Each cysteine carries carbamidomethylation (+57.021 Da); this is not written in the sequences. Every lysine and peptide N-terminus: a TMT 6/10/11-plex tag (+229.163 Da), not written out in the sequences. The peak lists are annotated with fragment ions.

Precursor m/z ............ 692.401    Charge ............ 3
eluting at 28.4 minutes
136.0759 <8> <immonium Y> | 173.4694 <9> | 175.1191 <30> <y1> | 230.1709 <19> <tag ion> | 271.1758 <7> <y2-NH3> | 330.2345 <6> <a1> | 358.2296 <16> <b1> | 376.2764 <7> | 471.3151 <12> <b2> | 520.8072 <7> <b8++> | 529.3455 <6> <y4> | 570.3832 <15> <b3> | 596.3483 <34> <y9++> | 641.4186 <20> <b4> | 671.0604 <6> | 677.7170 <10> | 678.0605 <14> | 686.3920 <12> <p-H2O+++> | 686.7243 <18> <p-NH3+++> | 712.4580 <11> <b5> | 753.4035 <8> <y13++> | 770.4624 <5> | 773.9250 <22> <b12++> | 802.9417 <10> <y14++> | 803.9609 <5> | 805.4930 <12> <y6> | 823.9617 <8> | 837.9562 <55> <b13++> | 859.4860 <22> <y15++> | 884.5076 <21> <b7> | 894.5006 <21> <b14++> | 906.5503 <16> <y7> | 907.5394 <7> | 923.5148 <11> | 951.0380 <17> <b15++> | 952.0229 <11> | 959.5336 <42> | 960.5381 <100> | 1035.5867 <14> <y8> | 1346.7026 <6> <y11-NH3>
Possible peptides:
1. QLVAAGDRETLYQILR (prob. 0.99)
Calculated monoisotopic mass: 2074.1738 Da
Matched intensity: 66%
Bonds covered: 13 of 15
Source protein: Intraflagellar transport protein 81 (IFT81, Q68RJ5)
Residues: 86-101
Protein's organism: Chlamydomonas reinhardtii

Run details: The biological source of the sample is Chlamydomonas reinhardtii. The sample: material: extracellular vesicles from culture medium. Enzyme used for proteolysis: trypsin. MS2 spectra: HCD, acquired on Orbitrap Fusion.